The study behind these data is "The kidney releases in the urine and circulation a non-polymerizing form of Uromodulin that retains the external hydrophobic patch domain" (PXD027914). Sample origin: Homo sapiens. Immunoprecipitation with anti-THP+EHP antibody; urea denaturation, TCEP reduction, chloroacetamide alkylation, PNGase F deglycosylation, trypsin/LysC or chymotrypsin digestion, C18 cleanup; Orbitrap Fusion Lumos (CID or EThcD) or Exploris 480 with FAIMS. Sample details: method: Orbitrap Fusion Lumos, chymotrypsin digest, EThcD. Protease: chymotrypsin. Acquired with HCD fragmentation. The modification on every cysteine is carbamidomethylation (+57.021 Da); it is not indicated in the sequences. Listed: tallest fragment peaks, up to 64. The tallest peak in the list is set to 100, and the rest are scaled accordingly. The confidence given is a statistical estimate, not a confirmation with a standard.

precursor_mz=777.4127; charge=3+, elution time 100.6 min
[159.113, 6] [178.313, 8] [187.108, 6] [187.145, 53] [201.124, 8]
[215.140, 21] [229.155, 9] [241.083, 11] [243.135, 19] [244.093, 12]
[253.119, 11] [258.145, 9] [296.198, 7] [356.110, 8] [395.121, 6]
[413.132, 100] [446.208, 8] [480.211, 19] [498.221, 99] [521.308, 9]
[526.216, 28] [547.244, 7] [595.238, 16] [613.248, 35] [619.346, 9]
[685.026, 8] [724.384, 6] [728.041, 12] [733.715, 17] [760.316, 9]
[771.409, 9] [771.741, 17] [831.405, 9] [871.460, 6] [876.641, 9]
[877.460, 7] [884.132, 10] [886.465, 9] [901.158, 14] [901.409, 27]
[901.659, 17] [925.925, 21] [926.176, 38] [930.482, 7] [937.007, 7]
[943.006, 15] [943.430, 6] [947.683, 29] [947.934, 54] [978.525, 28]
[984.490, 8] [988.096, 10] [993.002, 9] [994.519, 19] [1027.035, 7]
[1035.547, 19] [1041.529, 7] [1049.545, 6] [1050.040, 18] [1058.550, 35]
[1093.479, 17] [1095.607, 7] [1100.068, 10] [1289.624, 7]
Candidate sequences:
  TLQDSIRKVTEENKELANEL - 99%
Modifications: none
Monoisotopic mass: 2329.2125 Da
Organism: Homo sapiens
Identified fragments:
a2: 187.145
y18²⁺: 1058.550
b17²⁺: 978.525
b2: 215.140
y2-H2O: 243.135
b18²⁺: 1035.547
y17²⁺: 994.519
y18-NH3²⁺: 1050.040
precursor-NH3³⁺: 771.741
b16²⁺: 943.006
b19²⁺: 1100.068
b15²⁺: 886.465
precursor-H2O³⁺: 771.409
b9²⁺: 521.308
y16²⁺: 937.007
b18-NH3²⁺: 1027.035
y11: 1289.624
b15-H2O²⁺: 877.460
y9-H2O: 1041.529
y8: 930.482
y18-H2O²⁺: 1049.545